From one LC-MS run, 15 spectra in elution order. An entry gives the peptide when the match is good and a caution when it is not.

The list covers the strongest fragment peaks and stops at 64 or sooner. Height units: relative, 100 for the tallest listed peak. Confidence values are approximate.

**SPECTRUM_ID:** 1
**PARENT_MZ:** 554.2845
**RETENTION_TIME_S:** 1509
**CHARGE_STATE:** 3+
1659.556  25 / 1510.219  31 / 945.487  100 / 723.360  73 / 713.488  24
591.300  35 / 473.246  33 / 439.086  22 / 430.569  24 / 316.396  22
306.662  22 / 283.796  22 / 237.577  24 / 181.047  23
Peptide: SKGDISQPEKIESDK, probability 60%
Peak identities:
591.300	y5
945.487	y8 +PEK
473.246	y8^2
723.360	y13^2

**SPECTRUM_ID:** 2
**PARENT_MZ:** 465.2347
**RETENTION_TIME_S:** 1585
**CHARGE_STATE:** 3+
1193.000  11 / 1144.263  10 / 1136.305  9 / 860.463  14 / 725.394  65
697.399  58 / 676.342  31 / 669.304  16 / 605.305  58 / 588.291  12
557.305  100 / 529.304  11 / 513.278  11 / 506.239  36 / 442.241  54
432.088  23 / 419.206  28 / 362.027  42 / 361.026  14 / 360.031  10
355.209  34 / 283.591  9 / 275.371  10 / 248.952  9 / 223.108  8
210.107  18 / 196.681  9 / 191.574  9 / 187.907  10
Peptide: IRETGPAYSPM[+15.9949]R, probability 90%
Formula: C59H96N18O19S; Mass error: +0.2 ppm; Share of listed intensity explained: 68%; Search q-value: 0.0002; Protein's organism: Chlorobaculum tepidum
Peak identities:
419.206	y3 +PM[+15.9949]R
210.107	y3^2
506.239	y4 +S
669.304	y5 +Y
557.305	b5
725.394	b7 +PA
355.209	y3-CH4SO
442.241	y4-CH4SO
605.305	y5-CH4SO
676.342	y6-CH4SO
697.399	a7

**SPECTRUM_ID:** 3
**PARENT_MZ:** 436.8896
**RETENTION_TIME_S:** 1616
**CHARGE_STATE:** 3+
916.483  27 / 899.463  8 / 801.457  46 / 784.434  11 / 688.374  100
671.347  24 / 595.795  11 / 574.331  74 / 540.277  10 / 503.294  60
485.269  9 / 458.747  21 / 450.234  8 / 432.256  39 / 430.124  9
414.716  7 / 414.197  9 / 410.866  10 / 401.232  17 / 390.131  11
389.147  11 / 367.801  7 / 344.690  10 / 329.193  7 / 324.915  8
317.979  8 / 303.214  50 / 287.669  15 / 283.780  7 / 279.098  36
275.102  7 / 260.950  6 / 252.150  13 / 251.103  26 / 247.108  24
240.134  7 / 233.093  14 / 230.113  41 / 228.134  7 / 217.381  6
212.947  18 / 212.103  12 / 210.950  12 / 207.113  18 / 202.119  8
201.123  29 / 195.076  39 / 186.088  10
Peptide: TQYDLNAAEKR, probability 99%
Formula: C55H89N17O20; Mass error: -0.0 ppm; Share of listed intensity explained: 72%; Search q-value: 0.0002; Protein's organism: Chlorobaculum tepidum
Peak identities:
303.214	y2 +KR
432.256	y3 +E
503.294	y4 +A
252.150	y4^2
574.331	y5 +A
287.669	y5^2
688.374	y6 +N
344.690	y6^2
801.457	y7 +L
401.232	y7^2
916.483	y8 +D
458.747	y8^2
540.277	y9^2 +Y
230.113	b2 +TQ
671.347	y6-NH3
784.434	y7-NH3
899.463	y8-NH3
450.234	y8-NH3^2
595.795	y10-NH3^2
212.103	b2-H2O
202.119	a2
186.088	int. NA
228.134	int. LN
251.103	int. YD-CO
279.098	int. YD
414.197	int. DLNA

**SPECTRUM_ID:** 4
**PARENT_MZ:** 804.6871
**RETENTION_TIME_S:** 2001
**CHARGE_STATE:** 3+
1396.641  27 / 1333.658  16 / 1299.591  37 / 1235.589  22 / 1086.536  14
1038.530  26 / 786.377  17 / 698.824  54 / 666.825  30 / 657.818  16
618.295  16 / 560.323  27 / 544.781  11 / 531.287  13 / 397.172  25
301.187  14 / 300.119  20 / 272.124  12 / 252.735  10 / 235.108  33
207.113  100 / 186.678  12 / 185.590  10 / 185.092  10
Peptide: SFSTGGGM[+15.9949]GFAPPSDATGDYKAM[+15.9949]K, probability 60%
Peak identities:
1299.591	y12
1396.641	y13 +P
698.824	y13^2
235.108	b2 +SF
301.187	y3-CH4SO
1235.589	y12-CH4SO
666.825	y13-CH4SO^2
207.113	a2
185.092	int. PS
300.119	int. PSD
397.172	int. PPSD

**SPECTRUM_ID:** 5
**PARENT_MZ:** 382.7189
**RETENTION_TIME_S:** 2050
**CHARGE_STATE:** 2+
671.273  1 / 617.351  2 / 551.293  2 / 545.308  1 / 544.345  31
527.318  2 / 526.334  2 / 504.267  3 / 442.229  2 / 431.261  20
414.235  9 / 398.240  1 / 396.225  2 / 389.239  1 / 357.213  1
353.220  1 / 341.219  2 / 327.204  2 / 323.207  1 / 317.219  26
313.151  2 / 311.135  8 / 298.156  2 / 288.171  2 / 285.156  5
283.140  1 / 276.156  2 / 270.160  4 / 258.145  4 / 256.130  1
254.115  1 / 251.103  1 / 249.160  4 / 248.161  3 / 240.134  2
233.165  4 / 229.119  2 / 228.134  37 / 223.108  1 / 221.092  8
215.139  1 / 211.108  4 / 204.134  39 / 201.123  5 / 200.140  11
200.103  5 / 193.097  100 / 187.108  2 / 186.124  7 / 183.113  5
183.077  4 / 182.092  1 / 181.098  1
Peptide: GYLNLGK, probability 95%
Formula: C35H57N9O10; Mass error: +0.5 ppm; Share of listed intensity explained: 77%; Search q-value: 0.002; Protein's organism: Chlorobaculum tepidum
Peak identities:
204.134	y2 +GK
317.219	y3 +L
431.261	y4 +N
544.345	y5 +L
221.092	b2 +GY
186.124	y2-H2O
187.108	y2-NH3
414.235	y4-NH3
527.318	y5-NH3
193.097	a2
200.140	int. LN-CO
228.134	int. LN
285.156	int. NLG
341.219	int. LNL
398.240	int. LNLG

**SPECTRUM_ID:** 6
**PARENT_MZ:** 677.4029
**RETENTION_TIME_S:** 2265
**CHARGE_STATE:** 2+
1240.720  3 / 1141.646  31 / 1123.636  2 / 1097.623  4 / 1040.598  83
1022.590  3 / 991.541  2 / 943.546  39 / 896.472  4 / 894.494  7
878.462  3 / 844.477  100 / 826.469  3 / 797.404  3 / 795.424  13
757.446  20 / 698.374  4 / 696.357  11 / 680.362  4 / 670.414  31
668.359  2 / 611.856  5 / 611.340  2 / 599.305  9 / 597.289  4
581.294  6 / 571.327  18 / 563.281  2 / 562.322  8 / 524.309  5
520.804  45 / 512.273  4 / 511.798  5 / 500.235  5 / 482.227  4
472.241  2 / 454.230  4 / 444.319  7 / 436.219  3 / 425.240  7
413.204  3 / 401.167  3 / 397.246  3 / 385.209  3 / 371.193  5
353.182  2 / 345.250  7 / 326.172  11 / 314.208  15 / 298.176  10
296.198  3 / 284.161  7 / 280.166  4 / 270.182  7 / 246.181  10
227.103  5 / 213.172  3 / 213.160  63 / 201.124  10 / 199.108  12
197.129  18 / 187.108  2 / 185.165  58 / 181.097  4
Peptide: IVTPVSSPEVVVK, probability 99%
Formula: C62H108N14O19; Mass error: -0.2 ppm; Share of listed intensity explained: 86%; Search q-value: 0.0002; Protein's organism: Chlorobaculum tepidum
Peak identities:
246.181	y2 +VK
345.250	y3 +V
444.319	y4 +V
670.414	y6 +PE
757.446	y7 +S
844.477	y8 +S
943.546	y9 +V
1040.598	y10 +P
520.804	y10^2
1141.646	y11 +T
571.327	y11^2
1240.720	y12 +V
213.160	b2 +IV
314.208	b3 +T
826.469	y8-H2O
1022.590	y10-H2O
511.798	y10-H2O^2
1123.636	y11-H2O
562.322	y11-H2O^2
611.856	y12-H2O^2
296.198	b3-H2O
991.541	b10-H2O
185.165	a2
181.097	int. TP-H2O
187.108	int. VS
197.129	int. PV
199.108	int. TP
201.124	int. VT
227.103	int. PE
280.166	int. VTP-H2O
284.161	int. PVS
298.176	int. VTP
326.172	int. PEV
371.193	int. PVSS
385.209	int. TPVS
397.246	int. VTPV
401.167	int. SSPE
413.204	int. SPEV
425.240	int. PEVV
524.309	int. PEVVV
597.289	int. PVSSPE

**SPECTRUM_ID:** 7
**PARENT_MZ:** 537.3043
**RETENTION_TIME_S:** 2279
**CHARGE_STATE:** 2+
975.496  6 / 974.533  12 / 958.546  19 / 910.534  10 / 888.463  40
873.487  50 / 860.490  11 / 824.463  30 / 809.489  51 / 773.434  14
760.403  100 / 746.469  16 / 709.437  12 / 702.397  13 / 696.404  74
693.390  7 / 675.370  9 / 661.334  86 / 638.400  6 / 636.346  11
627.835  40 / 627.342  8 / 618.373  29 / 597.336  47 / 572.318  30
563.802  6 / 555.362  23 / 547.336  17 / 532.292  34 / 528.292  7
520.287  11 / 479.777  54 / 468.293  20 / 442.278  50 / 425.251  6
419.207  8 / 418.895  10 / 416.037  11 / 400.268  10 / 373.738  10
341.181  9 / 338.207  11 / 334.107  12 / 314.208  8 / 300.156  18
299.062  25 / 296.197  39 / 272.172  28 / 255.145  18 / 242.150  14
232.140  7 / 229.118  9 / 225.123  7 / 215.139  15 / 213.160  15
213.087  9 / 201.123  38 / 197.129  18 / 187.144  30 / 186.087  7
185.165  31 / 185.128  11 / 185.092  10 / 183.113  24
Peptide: VTIVELM[+15.9949]PR, probability 99%
Formula: C47H84N12O14S; Mass error: -0.9 ppm; Share of listed intensity explained: 46%; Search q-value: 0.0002; Protein's organism: Chlorobaculum tepidum
Peak identities:
272.172	y2 +PR
419.207	y3 +M[+15.9949]
532.292	y4 +L
661.334	y5 +E
760.403	y6 +V
873.487	y7 +I
974.533	y8 +T
201.123	b2 +VT
314.208	b3 +I
255.145	y2-NH3
468.293	y4-CH4SO
597.336	y5-CH4SO
696.404	y6-CH4SO
809.489	y7-CH4SO
910.534	y8-CH4SO
183.113	b2-H2O
296.197	b3-H2O
Apparently also in the isolation window: AIDAM[+15.9949]IPIGR (2+, m/z 536.79): b2 185.128, y2 232.140, b3 300.156, y4 442.278, y5 555.362, y6 702.397, y7 773.434, y8 888.463

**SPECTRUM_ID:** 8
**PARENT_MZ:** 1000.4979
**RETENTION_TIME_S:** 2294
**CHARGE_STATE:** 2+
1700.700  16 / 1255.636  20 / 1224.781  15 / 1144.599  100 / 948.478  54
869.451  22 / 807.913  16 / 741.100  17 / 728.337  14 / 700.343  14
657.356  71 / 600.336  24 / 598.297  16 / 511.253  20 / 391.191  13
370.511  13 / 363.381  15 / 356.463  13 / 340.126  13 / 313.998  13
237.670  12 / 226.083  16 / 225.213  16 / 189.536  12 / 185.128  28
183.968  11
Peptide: IAENGGWQPVYQGPNIEK, probability 90%
Formula: C90H134N24O28; Mass error: +0.7 ppm; Share of listed intensity explained: 55%; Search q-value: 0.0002; Protein's organism: Chlorobaculum tepidum
Peak identities:
600.336	y5
657.356	y6 +G
948.478	y8 +YQ
1144.599	y10 +PV
185.128	b2 +IA
728.337	b7
1255.636	y11-NH3
700.343	a7

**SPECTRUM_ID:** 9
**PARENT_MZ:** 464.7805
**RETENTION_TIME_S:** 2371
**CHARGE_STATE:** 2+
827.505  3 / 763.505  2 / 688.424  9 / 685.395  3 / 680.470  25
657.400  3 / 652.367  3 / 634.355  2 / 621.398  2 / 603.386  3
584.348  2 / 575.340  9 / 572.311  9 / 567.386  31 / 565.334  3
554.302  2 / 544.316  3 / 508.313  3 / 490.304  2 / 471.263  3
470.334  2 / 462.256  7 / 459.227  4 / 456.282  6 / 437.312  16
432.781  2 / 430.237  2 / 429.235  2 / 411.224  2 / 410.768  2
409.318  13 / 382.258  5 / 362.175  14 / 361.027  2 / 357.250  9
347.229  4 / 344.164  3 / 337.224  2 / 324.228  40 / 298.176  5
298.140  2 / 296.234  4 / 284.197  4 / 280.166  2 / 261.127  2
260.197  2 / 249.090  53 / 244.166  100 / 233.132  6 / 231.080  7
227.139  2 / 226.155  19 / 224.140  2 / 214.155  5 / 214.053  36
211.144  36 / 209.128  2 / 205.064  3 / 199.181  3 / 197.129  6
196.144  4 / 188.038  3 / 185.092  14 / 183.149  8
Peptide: TM[+15.9949]LPLIPK, probability 99%
Formula: C43H77N9O11S; Mass error: +0.1 ppm; Share of listed intensity explained: 74%; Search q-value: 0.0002; Protein's organism: Chlorobaculum tepidum
Peak identities:
244.166	y2 +PK
357.250	y3 +I
470.334	y4 +L
567.386	y5 +P
284.197	y5^2
680.470	y6 +L
827.505	y7 +M[+15.9949]
249.090	b2 +TM[+15.9949]
362.175	b3 +L
459.227	b4 +P
572.311	b5 +L
685.395	b6 +I
226.155	y2-H2O
227.139	y2-NH3
763.505	y7-CH4SO
185.092	b2-CH4SO
231.080	b2-H2O
298.176	b3-CH4SO
344.164	b3-H2O
508.313	b5-CH4SO
554.302	b5-H2O
621.398	b6-CH4SO
544.316	a5
657.400	a6
432.781	precursor-CH4SO^2
183.149	int. LP-CO
211.144	int. LP
233.132	int. M[+15.9949]L-CO
261.127	int. M[+15.9949]L
324.228	int. LPL
437.312	int. LPLI
471.263	int. M[+15.9949]LPL

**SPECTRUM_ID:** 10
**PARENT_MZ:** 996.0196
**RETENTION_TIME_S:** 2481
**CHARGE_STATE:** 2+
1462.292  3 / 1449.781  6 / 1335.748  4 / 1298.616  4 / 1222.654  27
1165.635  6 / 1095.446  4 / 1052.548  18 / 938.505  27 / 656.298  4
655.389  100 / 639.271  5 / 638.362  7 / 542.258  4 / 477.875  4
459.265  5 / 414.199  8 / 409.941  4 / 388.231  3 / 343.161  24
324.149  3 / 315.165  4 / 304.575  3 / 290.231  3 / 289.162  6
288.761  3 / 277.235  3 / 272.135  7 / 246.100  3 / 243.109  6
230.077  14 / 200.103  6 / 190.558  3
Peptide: NDLAQNIGINPADPVAVNR, probability 99%
Formula: C84H139N27O29; Mass error: +0.7 ppm; Share of listed intensity explained: 88%; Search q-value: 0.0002; Protein's organism: Chlorobaculum tepidum
Peak identities:
289.162	y2 +NR
388.231	y3 +V
459.265	y4 +A
655.389	y6 +PV
938.505	y9 +PAD
1052.548	y10 +N
1165.635	y11 +I
1222.654	y12 +G
1335.748	y13 +I
1449.781	y14 +N
230.077	b2 +ND
343.161	b3 +L
414.199	b4 +A
542.258	b5 +Q
656.298	b6 +N
272.135	y2-NH3
638.362	y6-NH3
639.271	b6-NH3
315.165	a3
200.103	int. AQ
243.109	int. QN

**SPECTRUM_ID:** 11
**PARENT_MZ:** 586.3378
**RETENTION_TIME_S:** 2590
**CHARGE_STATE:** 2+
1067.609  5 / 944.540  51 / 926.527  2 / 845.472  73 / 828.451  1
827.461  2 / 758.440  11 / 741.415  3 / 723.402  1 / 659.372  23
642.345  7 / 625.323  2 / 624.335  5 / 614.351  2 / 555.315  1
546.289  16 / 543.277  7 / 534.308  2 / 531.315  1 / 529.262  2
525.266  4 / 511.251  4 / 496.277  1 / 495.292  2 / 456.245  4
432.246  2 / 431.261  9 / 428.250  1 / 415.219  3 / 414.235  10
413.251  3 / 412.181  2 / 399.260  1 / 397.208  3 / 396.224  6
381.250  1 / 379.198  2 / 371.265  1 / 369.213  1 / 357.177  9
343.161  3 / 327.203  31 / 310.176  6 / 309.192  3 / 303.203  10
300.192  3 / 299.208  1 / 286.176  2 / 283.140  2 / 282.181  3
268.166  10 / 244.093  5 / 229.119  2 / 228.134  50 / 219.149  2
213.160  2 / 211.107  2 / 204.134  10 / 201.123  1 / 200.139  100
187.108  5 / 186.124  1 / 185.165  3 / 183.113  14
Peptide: NLVSVIDQVGK, probability 99%
Formula: C51H90N14O17; Mass error: +0.2 ppm; Share of listed intensity explained: 87%; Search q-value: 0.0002; Protein's organism: Chlorobaculum tepidum
Peak identities:
204.134	y2 +GK
303.203	y3 +V
431.261	y4 +Q
546.289	y5 +D
659.372	y6 +I
758.440	y7 +V
845.472	y8 +S
944.540	y9 +V
228.134	b2 +NL
327.203	b3 +V
414.235	b4 +S
741.415	b7 +VID
186.124	y2-H2O
187.108	y2-NH3
286.176	y3-NH3
413.251	y4-H2O
529.262	y5-NH3
642.345	y6-NH3
827.461	y8-H2O
828.451	y8-NH3
926.527	y9-H2O
211.107	b2-NH3
309.192	b3-H2O
310.176	b3-NH3
396.224	b4-H2O
397.208	b4-NH3
495.292	b5-H2O
496.277	b5-NH3
723.402	b7-H2O
200.139	a2
299.208	a3
185.165	int. LV-CO
201.123	int. ID-CO
213.160	int. LV
229.119	int. ID
244.093	int. DQ
282.181	int. LVS-H2O
300.192	int. LVS
343.161	int. DQV
357.177	int. IDQ
399.260	int. LVSV
415.219	int. SVID
456.245	int. VIDQ

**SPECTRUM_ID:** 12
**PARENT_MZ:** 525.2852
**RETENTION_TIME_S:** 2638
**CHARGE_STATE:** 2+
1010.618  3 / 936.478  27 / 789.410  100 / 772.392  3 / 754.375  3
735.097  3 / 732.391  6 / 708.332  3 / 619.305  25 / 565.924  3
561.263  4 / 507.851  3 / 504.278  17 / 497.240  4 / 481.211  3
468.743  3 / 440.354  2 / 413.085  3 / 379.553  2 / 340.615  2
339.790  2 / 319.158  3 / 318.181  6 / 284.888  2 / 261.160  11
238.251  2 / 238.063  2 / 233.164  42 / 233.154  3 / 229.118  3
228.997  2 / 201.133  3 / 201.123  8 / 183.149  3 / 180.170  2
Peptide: LFGIDSLER, probability 99%
Formula: C47H76N12O15; Mass error: +0.5 ppm; Share of listed intensity explained: 79%; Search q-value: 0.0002; Protein's organism: Chlorobaculum tepidum
Peak identities:
504.278	y4
619.305	y5 +D
732.391	y6 +I
789.410	y7 +G
936.478	y8 +F
468.743	y8^2
261.160	b2 +LF
318.181	b3 +G
233.164	a2
201.123	int. SL
229.118	int. ID

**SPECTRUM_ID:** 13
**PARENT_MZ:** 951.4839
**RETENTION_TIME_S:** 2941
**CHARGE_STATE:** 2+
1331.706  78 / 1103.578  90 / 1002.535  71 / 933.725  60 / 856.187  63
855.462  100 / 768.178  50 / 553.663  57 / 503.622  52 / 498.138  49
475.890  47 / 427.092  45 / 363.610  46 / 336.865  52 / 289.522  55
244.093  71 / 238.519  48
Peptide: ENLDVDITFPIVAANDR, probability 90%
Formula: C83H132N22O29; Mass error: +0.1 ppm; Share of listed intensity explained: 40%; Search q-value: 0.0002; Protein's organism: Chlorobaculum tepidum
Peak identities:
855.462	y8
1002.535	y9 +F
1103.578	y10 +T
1331.706	y12 +DI
244.093	b2 +EN

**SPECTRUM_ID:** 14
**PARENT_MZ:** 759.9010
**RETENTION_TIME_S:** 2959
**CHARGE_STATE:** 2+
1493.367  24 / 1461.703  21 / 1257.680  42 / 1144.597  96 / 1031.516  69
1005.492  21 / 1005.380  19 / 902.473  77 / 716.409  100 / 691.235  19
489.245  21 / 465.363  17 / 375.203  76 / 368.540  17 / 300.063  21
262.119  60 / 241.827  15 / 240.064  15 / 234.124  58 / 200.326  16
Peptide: NFLLEGEPLPFSR, probability 90%
Formula: C71H107N17O20; Mass error: -0.3 ppm; Share of listed intensity explained: 75%; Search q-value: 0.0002; Protein's organism: Chlorobaculum tepidum
Peak identities:
716.409	y6
902.473	y8 +GE
1031.516	y9 +E
1144.597	y10 +L
1257.680	y11 +L
262.119	b2 +NF
375.203	b3 +L
489.245	y4-NH3
234.124	a2

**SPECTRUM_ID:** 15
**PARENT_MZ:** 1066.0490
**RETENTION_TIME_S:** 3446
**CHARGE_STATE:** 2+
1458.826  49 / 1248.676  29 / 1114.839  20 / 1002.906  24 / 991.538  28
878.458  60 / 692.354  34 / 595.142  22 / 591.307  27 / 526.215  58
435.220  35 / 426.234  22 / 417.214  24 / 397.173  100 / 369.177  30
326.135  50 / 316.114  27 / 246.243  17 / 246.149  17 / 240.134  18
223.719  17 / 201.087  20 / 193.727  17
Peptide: [-17.0265]-QVDAEFPLGSLISVTGVSGSGK, probability 90%
Formula: C94H151N23O33; Mass error: -0.5 ppm; Share of listed intensity explained: 77%; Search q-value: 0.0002; Protein's organism: Chlorobaculum tepidum
Peak identities:
435.220	y5
591.307	y7 +GV
692.354	y8 +T
878.458	y10 +SV
991.538	y11 +I
1248.676	y14 +GSL
1458.826	y16 +PL
326.135	b3 +[-17.0265]-QVD
397.173	b4 +A
526.215	b5 +E
417.214	y5-H2O
369.177	a4
201.087	int. AE
316.114	int. DAE

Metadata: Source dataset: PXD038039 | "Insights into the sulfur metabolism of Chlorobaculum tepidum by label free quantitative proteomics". The sample is from Chlorobaculum tepidum TLS. Sample details: material: extracellular sulfur globules; time: 20 hours post incubation. The proteins were cleaved with trypsin. Fragmentation mode: HCD.